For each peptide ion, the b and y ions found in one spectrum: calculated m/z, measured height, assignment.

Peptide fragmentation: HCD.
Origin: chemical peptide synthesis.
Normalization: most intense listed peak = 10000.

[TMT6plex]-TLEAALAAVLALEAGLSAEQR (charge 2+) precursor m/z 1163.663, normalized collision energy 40
175.119 | 5400 = y1
303.178 | 3301 = y2
331.218 | 6899 = b1
444.302 | 3501 = b2
573.345 | 9302 = b3
644.382 | 8101 = b4
715.419 | 10000 = b5
828.503 | 5298 = b6
831.432 | 5000 = y8
899.540 | 6802 = b7
970.577 | 5898 = b8
1069.646 | 3501 = b9
1073.559 | 1899 = y10
1144.596 | 2000 = y11
1182.729 | 1899 = b10
1257.680 | 3301 = y12
1356.748 | 3000 = y13
1427.785 | 4600 = y14
1498.822 | 4900 = y15
1611.906 | 1801 = y16
1682.944 | 2100 = y17
1753.981 | 2200 = y18
1883.023 | 1700 = y19

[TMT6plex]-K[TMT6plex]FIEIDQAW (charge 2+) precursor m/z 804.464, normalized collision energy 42
205.097 | 2700 = y1
276.134 | 600 = y2
488.815 | 9902 = b4++
545.357 | 1300 = b5++
587.428 | 2900 = b1
602.871 | 10000 = b6++
666.900 | 900 = b7++
734.497 | 1899 = b2
847.581 | 1000 = b3
976.623 | 2000 = b4
1089.707 | 200 = b5
1204.734 | 1200 = b6

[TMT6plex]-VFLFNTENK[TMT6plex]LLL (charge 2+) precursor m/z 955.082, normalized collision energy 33
329.239 | 5601 = b1
476.307 | 3999 = b2
589.391 | 3701 = b3
660.890 | 100 = y9++
715.528 | 700 = y4
736.460 | 2000 = b4
776.450 | 5601 = b9++
829.571 | 1300 = y5
832.992 | 8501 = b10++
850.502 | 1100 = b5
889.534 | 10000 = b11++
951.550 | 700 = b6
958.613 | 800 = y6
1059.661 | 1000 = y7
1080.593 | 900 = b7
1173.704 | 1700 = y8
1194.636 | 500 = b8
1320.772 | 2000 = y9
1433.857 | 900 = y10
1580.925 | 1500 = y11

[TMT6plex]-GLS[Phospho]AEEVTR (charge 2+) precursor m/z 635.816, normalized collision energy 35
175.119 | 10000 = y1
276.167 | 1899 = y2
287.192 | 3301 = b1
375.235 | 6201 = y3
400.276 | 3101 = b2
504.278 | 5298 = y4
567.274 | 400 = b3
633.320 | 1000 = y5
638.311 | 300 = b4
704.357 | 4399 = y6
767.354 | 1000 = b5
871.356 | 200 = y7
896.396 | 1300 = b6
995.465 | 500 = b7

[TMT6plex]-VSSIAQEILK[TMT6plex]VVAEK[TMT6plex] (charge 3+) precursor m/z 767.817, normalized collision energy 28
329.239 | 3999 = b1
376.276 | 6001 = y1
505.318 | 2000 = y2
566.379 | 2000 = y6++
576.355 | 6001 = y3
622.921 | 2000 = y7++
675.424 | 6001 = y4
679.463 | 2000 = y8++
764.479 | 7998 = b10++
774.492 | 3999 = y5
814.013 | 10000 = b11++
843.532 | 3999 = y11++
863.548 | 7998 = b12++
899.066 | 2000 = b13++
944.525 | 2000 = b7
963.587 | 3999 = b14++
987.106 | 6001 = y14++
1057.609 | 2000 = b8

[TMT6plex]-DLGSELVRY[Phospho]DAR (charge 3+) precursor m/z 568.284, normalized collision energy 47
175.119 | 5498 = y1
246.156 | 10000 = y2
345.197 | 4900 = b1
361.183 | 700 = y3
430.195 | 200 = y6++
458.281 | 1600 = b2
486.737 | 400 = y7++
515.303 | 3101 = b3
550.319 | 400 = b8++
602.335 | 2900 = b4
604.213 | 1000 = y4
623.285 | 100 = y10++
671.834 | 200 = b9++
679.827 | 600 = y11++
729.347 | 800 = b10++
731.377 | 3899 = b5
844.461 | 800 = b6
943.530 | 200 = b7

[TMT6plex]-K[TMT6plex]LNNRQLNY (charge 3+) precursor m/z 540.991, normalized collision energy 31
182.081 | 5815 = y1
294.218 | 3024 = b1++
296.124 | 2791 = y2
350.760 | 2558 = b2++
407.781 | 3955 = b3++
464.803 | 3024 = b4++
542.853 | 10000 = b5++
606.883 | 3489 = b6++
663.424 | 5349 = b7++
693.368 | 1163 = y5
720.446 | 8609 = b8++
807.411 | 1396 = y6
921.454 | 3955 = y7
1034.538 | 3722 = y8

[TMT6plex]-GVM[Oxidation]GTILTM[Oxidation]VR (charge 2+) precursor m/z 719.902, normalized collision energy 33
175.119 | 10000 = y1
274.187 | 3333 = y2
287.192 | 5000 = b1
386.260 | 6665 = b2
691.365 | 1666 = b5
804.449 | 3333 = b6

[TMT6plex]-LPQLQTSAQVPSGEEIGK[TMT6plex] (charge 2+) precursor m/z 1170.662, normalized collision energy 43
343.254 | 10000 = b1
376.276 | 2800 = y1
433.297 | 6499 = y2
440.307 | 900 = b2
546.381 | 3201 = y3
568.366 | 3799 = b3
675.424 | 1600 = y4
681.450 | 1700 = b4
804.466 | 500 = y5
809.508 | 1700 = b5
861.488 | 1200 = y6
910.556 | 700 = b6
948.520 | 900 = y7
997.588 | 900 = b7
1045.573 | 6299 = y8
1068.625 | 900 = b8
1144.641 | 600 = y9
1196.684 | 1100 = b9
1272.700 | 200 = y10
1295.752 | 300 = b10
1343.737 | 200 = y11

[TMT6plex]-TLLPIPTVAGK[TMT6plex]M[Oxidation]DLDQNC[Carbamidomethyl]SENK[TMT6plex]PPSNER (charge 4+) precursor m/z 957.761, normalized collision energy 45
175.119 | 1801 = y1
304.162 | 300 = y2
331.218 | 6299 = b1
418.204 | 400 = y3
444.302 | 9399 = b2
505.237 | 400 = y4
528.804 | 400 = y7++
557.386 | 10000 = b3
585.825 | 500 = y8++
602.289 | 1300 = y5
650.346 | 100 = y9++
654.439 | 1200 = b4
693.862 | 100 = y10++
699.342 | 5498 = y6
767.523 | 2300 = b5
773.878 | 200 = y11++
894.928 | 400 = y13++
965.623 | 300 = b7
1008.984 | 200 = y15++
1056.600 | 400 = y7
1170.643 | 500 = y8
1299.685 | 200 = y9
1318.644 | 100 = y18++
1386.718 | 300 = y10
1546.748 | 100 = y11
1788.850 | 100 = y13

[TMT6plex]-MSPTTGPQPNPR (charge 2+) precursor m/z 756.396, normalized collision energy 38
175.119 | 1100 = y1
272.172 | 4099 = y2
361.211 | 10000 = b1
386.215 | 300 = y3
448.243 | 8501 = b2
483.267 | 3101 = y4
532.778 | 300 = y10++
545.295 | 100 = b3
576.294 | 100 = y11++
611.326 | 100 = y5
646.343 | 1899 = b4
708.379 | 1500 = y6
765.400 | 2600 = y7
804.412 | 3101 = b6
866.448 | 1200 = y8
901.465 | 200 = b7
967.496 | 700 = y9
1029.524 | 3000 = b8
1064.548 | 5400 = y10
1151.580 | 4399 = y11
1240.619 | 800 = b10

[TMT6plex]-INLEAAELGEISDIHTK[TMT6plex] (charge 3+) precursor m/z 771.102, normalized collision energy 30
307.695 | 3235 = y3++
343.254 | 5000 = b1
364.237 | 1471 = y4++
376.276 | 7061 = y1
421.750 | 1471 = y5++
457.297 | 883 = b2
465.266 | 1765 = y6++
477.323 | 8237 = y2
521.808 | 1177 = y7++
570.381 | 1177 = b3
586.330 | 588 = y8++
614.382 | 8237 = y3
614.840 | 588 = y9++
671.382 | 1177 = y10++
699.424 | 5000 = b4
841.498 | 4412 = b6
842.493 | 3235 = y5
917.991 | 883 = b15++
929.525 | 5884 = y6
968.515 | 1177 = b16++
970.541 | 10000 = b7
985.026 | 1177 = y16++
1042.609 | 1765 = y7
1083.625 | 2942 = b8
1140.646 | 2646 = b9
1171.652 | 588 = y8
1228.673 | 2059 = y9
1269.689 | 4412 = b10
1341.758 | 883 = y10
1382.773 | 2354 = b11
1584.832 | 2354 = b13
1697.916 | 588 = b14

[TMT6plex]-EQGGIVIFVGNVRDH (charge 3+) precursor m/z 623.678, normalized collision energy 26
156.077 | 1500 = y1
271.104 | 300 = y2
320.662 | 200 = y5++
349.172 | 900 = y6++
398.707 | 2100 = y7++
427.205 | 700 = y3
472.241 | 3401 = y8++
526.273 | 500 = y4
528.783 | 1899 = y9++
578.317 | 700 = y10++
601.314 | 2300 = b4
640.316 | 1700 = y5
697.338 | 10000 = y6
714.398 | 7002 = b5
796.406 | 5000 = y7
799.964 | 300 = b13++
813.467 | 8799 = b6
857.478 | 900 = b14++
926.551 | 3999 = b7
943.474 | 5098 = y8
1056.558 | 1400 = y9
1073.619 | 1200 = b8
1155.627 | 200 = y10
1172.688 | 100 = b9